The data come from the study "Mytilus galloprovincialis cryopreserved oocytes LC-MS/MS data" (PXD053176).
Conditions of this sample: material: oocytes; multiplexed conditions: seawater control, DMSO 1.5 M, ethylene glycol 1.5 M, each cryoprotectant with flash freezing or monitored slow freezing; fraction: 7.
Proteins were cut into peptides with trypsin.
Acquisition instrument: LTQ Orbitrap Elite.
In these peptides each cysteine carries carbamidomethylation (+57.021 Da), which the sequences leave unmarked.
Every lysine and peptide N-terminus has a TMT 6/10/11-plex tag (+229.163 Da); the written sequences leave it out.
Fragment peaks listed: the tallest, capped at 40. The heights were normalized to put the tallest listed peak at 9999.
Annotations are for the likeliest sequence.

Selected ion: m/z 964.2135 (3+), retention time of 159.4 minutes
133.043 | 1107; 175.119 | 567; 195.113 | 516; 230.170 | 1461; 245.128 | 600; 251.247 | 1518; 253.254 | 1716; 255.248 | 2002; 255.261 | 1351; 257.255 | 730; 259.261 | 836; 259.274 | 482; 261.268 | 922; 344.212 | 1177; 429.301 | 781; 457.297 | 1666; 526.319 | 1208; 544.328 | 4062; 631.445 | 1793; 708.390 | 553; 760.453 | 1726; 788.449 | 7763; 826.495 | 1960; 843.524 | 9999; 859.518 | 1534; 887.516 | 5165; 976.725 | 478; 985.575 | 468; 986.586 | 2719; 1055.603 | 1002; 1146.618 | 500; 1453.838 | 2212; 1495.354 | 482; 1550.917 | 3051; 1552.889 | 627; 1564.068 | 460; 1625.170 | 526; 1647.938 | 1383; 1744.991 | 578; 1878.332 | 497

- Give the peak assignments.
  y1 +R = 175.119, y3 +KV = 631.445, y5 +PD = 843.524, y12 = 1550.917, b1 +N = 344.212, b2 +I = 457.297, b3 +S = 544.328, b5 +PF = 788.449, b6 +V = 887.516, b7 +V = 986.586, b8 +C = 1146.618, y5-NH3 = 826.495, b3-H2O = 526.319, a2 = 429.301, a5 = 760.453, a6 = 859.518, int PP = 195.113, int PF = 245.128, imm(C(cam)) = 133.043, cleaved tag = 230.170

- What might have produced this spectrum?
  NISPFVVCPPPPLTLADPDKVR, high

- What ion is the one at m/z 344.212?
  It is b1 at m/z 344.212: the first residue (N), charge 1+.

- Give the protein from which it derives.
  2-hydroxyacyl-CoA lyase 1 (MGAL_10B080519, A0A8B6GF16), residues 177 to 198 (shared; other genes: 1).

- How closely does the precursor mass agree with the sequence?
  Against the calculated m/z of 964.2137, the error is -0.2 ppm.